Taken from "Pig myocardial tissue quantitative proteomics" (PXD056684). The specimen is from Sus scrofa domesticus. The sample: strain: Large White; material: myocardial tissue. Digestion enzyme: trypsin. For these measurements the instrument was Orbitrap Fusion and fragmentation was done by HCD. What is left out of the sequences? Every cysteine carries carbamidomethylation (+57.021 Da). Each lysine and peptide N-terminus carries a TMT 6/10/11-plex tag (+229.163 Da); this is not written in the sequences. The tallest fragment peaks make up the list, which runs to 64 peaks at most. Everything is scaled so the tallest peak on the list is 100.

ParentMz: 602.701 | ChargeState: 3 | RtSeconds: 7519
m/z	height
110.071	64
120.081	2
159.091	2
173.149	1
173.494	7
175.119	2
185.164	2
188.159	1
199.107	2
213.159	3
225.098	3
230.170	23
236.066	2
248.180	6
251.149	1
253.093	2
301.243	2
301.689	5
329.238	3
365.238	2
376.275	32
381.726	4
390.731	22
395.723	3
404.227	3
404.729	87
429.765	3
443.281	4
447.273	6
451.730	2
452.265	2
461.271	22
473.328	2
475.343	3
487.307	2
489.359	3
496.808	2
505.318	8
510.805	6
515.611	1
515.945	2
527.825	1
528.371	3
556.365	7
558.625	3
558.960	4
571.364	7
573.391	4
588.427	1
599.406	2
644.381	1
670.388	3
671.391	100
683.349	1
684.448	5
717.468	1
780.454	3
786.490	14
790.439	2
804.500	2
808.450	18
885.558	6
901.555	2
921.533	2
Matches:
#1 VGGLDHLVLAPEK - very high, 99%
Mods: only the fixed ones | Calculated monoisotopic mass: 1805.0817 Da | Matched intensity: 78% | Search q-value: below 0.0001 | Species: Sus scrofa
Ions assigned: 671.391 is b5 | 404.729 is b6^2+ | 110.071 is Imm-H | 376.275 is y1 | 230.170 is whole tag | 461.271 is b7^2+ | 808.450 is b6 | 786.490 is y5 | 505.318 is y2 | 556.365 is b4 | 885.558 is y6 | 510.805 is b8^2+ | 301.689 is y3^2+ | 443.281 is b3 | 395.723 is b6-H2O^2+ | 329.238 is b1 | 528.371 is a4 | 225.098 is internal DH-CO | 780.454 is a6 | 213.159 is internal LV | 185.164 is internal LV-CO | 790.439 is b6-H2O | 301.243 is a1 | 921.533 is b7 | 452.265 is b7-H2O^2+ | 487.307 is y2-H2O | 253.093 is internal DH | 251.149 is internal HL